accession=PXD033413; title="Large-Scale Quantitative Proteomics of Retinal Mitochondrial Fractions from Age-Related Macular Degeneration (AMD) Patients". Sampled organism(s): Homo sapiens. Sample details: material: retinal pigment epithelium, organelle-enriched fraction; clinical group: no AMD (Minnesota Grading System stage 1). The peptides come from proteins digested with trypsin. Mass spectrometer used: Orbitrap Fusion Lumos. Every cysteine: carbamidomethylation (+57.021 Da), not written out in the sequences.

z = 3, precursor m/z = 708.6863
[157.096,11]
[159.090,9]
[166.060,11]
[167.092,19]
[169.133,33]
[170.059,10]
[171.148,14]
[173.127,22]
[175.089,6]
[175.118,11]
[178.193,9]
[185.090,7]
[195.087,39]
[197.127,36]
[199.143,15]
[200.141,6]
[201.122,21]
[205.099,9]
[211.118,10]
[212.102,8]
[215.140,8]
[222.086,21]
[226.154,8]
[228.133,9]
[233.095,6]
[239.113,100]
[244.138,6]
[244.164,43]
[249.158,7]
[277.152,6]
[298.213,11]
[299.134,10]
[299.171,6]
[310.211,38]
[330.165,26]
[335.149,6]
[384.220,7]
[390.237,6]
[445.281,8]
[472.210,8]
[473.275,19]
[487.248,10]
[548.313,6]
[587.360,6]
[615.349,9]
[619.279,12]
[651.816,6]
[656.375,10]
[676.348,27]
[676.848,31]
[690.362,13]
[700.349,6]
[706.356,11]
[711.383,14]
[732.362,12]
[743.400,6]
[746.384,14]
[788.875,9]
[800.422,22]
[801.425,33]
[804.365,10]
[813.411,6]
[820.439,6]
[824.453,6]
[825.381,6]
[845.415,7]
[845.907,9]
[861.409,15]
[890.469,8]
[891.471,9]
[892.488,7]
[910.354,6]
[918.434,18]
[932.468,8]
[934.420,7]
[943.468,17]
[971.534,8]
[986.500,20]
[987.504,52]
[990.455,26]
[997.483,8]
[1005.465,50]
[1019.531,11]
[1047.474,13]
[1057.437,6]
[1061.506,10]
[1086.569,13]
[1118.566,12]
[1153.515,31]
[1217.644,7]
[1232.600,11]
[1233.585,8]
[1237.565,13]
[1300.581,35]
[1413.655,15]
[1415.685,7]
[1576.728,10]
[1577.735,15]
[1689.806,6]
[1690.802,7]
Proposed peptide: THPVLYLFYEDMKENPK
Conf.: confident
Molecular formula: C99H146N22O28S | Theoretical neutral mass: 2123.0398 Da | Error: -1.3 ppm | Explained intensity: 34% | Bond coverage: 12 of 16 | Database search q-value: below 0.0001 | Precursor neutral mass: 2123.037 Da | Residues whose order the peaks leave open: T1-H2, P3-V4, E14-N15, P16-K17
Peak identities: 244.164 = y2; 487.248 = y4; 615.349 = y5; 746.384 = y6; 861.409 = y7; 990.455 = y8; 1153.515 = y9; 1300.581 = y10; 1413.655 = y11; 1576.728 = y12; 788.875 = y12++; 1689.806 = y13; 845.415 = y13++; 943.468 = y15++; 239.113 = b2; 548.313 = b5; 711.383 = b6; 824.453 = b7; 971.534 = b8; 226.154 = y2-H2O; 299.171 = y5-H2O++; 211.118 = a2; 310.211 = internal-PVL; 390.237 = internal-LYL; 473.275 = internal-PVLY; 1577.735 = y12 M+1; 1690.802 = y13 M+1